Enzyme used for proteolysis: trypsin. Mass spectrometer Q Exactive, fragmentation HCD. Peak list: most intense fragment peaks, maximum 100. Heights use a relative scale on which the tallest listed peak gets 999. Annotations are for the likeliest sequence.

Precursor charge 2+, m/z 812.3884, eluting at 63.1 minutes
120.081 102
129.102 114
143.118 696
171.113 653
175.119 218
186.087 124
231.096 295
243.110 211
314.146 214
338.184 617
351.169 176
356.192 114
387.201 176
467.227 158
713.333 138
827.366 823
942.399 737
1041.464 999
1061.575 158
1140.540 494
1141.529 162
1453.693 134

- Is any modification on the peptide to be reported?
  Modifications to report: none.

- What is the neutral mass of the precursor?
  1622.762 Da, found by subtracting 1.00728 from the m/z and multiplying the difference by 2.

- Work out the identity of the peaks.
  {"143.118": "a2+", "171.113": "b2+", "186.087": "AN internal", "231.096": "y2+", "243.110": "NQ internal", "314.146": "ANQ internal", "338.184": "b4-H2O+", "356.192": "b4+", "387.201": "y3+", "467.227": "b5-NH3+", "713.333": "y5+", "827.366": "y6+", "942.399": "y7+", "1041.464": "y8+", "1140.540": "y9+", "1453.693": "y12+"}

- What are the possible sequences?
  AVANQVVDNYYRPD - 0.99

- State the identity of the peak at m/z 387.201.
  The annotation at m/z 387.201 is y3+, which stands for the last 3 residues (RPD), charge 1+.

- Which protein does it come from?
  Large ribosomal subunit protein eL28z (RPL28A, O82204), residues 100 to 113.

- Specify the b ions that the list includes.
  b2 and b4.